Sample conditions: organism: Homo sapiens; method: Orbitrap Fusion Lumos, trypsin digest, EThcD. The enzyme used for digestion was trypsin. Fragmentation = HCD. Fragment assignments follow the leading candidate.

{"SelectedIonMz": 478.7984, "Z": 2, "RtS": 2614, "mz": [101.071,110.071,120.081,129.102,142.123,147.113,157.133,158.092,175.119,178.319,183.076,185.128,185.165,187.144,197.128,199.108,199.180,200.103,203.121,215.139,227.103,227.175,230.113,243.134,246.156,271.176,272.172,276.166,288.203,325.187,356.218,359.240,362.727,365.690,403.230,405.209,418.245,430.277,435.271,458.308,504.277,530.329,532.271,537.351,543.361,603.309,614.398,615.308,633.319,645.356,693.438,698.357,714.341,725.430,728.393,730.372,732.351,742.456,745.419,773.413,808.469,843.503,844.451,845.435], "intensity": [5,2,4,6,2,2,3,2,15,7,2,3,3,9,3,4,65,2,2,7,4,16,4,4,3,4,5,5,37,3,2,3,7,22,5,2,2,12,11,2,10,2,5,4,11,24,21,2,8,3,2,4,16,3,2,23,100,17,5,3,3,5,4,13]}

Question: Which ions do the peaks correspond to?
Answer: 175.12 is y1 +R | 246.16 is y2 +A | 359.24 is y3 +L | 430.28 is y4 +A | 543.36 is y5 +I | 614.40 is y6 +A | 742.46 is y7 +Q | 843.50 is y8 +T | 215.14 is b2 +LT | 158.09 is y1-17 | 725.43 is y7-17 | 197.13 is b2-18 | 325.19 is b3-18 | 187.14 is a2 | 101.07 is imm(Q)

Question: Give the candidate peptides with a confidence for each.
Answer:
#1 LTQAIALAR (prob. 99%)

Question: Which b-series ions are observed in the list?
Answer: b2.